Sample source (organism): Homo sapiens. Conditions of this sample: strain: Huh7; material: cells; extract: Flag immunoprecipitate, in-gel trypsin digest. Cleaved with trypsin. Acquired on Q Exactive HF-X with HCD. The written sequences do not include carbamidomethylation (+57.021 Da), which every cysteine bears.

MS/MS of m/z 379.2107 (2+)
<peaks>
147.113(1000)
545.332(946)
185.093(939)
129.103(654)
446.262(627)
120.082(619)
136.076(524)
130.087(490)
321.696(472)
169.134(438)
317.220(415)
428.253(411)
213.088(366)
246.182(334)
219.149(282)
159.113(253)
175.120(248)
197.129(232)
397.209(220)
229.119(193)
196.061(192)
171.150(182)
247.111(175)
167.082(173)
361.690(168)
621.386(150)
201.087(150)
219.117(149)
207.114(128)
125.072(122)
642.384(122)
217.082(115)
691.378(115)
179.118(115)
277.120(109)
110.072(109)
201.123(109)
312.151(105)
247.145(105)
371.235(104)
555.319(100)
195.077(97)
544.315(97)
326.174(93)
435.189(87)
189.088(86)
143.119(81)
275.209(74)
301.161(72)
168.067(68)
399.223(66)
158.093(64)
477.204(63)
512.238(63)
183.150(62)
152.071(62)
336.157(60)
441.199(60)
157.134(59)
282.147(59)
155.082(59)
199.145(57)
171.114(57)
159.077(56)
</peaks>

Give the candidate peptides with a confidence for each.
1. DPVEAVK	confident, 99%

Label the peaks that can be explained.
147.113 y1+
545.332 y5+
185.093 a2+
129.103 y1-H2O+
446.262 y4+
130.087 y1-NH3+
321.696 y6++
169.134 PV-CO internal
317.220 y3+
428.253 y4-H2O+
213.088 b2+
246.182 y2+
197.129 PV internal
397.209 PVEA internal
229.119 VE internal
201.087 EA internal
642.384 y6+
201.123 VE-CO internal
195.077 b2-H2O+
326.174 PVE internal
143.119 AV-CO internal
399.223 VEAV internal
512.238 b5+
441.199 b4+
171.114 AV internal

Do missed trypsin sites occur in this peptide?
No, none.